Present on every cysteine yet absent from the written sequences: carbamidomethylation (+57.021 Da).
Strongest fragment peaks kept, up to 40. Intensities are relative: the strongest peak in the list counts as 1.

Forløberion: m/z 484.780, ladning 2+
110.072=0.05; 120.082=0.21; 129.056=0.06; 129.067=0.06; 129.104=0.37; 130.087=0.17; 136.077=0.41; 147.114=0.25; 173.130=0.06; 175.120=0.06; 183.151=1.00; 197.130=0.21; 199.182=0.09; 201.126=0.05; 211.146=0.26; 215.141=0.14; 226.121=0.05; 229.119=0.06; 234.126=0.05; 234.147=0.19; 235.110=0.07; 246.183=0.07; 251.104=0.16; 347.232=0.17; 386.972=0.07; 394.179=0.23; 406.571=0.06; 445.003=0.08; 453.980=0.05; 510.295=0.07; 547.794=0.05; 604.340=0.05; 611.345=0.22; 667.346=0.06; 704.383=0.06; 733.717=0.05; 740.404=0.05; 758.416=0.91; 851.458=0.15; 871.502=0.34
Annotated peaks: y1+ +K 147.114 | y2+ +S 234.147 | y3+ +L 347.232 | y4+ +Y 510.295 | y5+ +T 611.345 | y6+ +F 758.416 | y7+ +I 871.502 | b2+ +PI 211.146 | y1-H2O+ 129.104 | y1-NH3+ 130.087 | y6-H2O+ 740.404 | a2+ 183.151 | internal LS-CO 173.130 | internal LS 201.126 | imm F 120.082 | imm Y 136.077
ID: PIFTYLSK
Certainty: 99%
Modifications: none
Backbone bonds with an ion: 7 of 7
Source protein: Tetratricopeptide repeat protein 17 (TTC17, Q96AE7)
Position in protein: 195-202
Observed mass: 967.545 Da
Residues the ladder does not order: none

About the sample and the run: The sample originates from Homo sapiens. Fragmentation | HCD.